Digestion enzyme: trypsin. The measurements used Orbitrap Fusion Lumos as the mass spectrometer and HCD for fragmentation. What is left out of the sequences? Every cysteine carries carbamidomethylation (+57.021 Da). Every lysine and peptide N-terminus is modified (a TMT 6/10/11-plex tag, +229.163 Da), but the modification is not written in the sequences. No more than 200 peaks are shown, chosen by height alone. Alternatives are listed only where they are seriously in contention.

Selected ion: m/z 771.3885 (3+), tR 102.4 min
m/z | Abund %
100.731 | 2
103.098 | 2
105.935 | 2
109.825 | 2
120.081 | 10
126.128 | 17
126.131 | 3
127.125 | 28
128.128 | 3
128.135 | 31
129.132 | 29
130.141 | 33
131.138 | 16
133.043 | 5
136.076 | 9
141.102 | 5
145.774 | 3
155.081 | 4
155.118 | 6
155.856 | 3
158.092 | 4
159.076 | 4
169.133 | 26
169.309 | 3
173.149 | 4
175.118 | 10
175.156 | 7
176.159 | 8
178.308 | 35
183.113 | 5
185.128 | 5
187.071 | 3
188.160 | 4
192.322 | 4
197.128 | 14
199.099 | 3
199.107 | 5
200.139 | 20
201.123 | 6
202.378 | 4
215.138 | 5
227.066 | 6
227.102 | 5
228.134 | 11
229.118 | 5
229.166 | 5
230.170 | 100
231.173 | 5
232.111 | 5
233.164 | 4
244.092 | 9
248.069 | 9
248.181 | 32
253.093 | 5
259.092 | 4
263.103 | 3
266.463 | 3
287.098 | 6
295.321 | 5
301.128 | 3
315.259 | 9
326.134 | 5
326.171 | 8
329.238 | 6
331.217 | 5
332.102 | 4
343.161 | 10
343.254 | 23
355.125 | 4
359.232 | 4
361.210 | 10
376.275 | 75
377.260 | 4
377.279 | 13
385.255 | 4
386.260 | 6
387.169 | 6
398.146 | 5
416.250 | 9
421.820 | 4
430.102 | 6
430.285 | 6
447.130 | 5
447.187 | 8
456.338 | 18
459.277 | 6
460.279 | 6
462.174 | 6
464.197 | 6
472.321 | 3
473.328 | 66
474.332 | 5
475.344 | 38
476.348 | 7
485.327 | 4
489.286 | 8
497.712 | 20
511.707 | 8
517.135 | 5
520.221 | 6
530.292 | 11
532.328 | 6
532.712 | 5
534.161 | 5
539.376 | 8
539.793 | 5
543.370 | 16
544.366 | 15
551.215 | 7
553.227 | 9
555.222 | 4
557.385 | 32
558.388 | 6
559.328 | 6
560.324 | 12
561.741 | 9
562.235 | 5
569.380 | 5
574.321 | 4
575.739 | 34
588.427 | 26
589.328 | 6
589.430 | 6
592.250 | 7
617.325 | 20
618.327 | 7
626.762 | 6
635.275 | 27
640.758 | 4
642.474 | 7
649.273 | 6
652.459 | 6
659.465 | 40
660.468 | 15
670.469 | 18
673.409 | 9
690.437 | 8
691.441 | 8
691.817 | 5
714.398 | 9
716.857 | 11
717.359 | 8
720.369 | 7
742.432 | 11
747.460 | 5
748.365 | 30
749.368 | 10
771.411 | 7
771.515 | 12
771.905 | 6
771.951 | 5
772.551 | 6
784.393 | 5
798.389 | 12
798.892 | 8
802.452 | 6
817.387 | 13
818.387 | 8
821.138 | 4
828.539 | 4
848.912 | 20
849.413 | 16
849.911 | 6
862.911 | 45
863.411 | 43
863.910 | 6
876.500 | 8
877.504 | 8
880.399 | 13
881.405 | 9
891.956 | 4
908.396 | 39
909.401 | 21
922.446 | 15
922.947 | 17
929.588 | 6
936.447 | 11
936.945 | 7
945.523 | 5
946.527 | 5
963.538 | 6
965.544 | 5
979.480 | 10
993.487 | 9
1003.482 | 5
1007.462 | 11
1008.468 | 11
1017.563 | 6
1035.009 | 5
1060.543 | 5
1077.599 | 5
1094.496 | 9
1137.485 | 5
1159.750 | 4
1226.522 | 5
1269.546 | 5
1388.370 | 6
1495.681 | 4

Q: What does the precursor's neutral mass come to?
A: 2311.144 Da, calculated as (m/z − 1.00728) × 3.

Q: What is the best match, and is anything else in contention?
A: WNSMCVSCGNDIALVK, probability 99%

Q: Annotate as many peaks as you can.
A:
| m/z | ion |
|---|---|
| 126.128 | reporter |
| 126.131 | reporter |
| 127.125 | reporter |
| 128.128 | reporter |
| 128.135 | reporter |
| 129.132 | reporter |
| 130.141 | reporter |
| 131.138 | reporter |
| 133.043 | C(cam) immonium |
| 230.170 | intact tag |
| 231.173 | intact tag M+1 |
| 287.098 | int(GND) |
| 332.102 | int(CGN) |
| 343.161 | int(NDI) |
| 376.275 | y1 |
| 377.279 | y1 M+1 |
| 416.250 | b1 |
| 447.130 | int(CGND) |
| 475.344 | y2 |
| 476.348 | y2 M+1 |
| 530.292 | b2 |
| 588.427 | y3 |
| 589.328 | a3 |
| 589.430 | y3 M+1 |
| 617.325 | b3 |
| 618.327 | b3 M+1 |
| 659.465 | y4 |
| 660.468 | y4 M+1 |
| 720.369 | a4 |
| 748.365 | b4 |
| 749.368 | b4 M+1 |
| 880.399 | a5 |
| 881.405 | a5 M+1 |
| 908.396 | b5 |
| 909.401 | b5 M+1 |
| 1007.462 | b6 |
| 1008.468 | b6 M+1 |
| 1094.496 | b7 |

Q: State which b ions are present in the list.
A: b1, b2, b3, b4, b5, b6 and b7.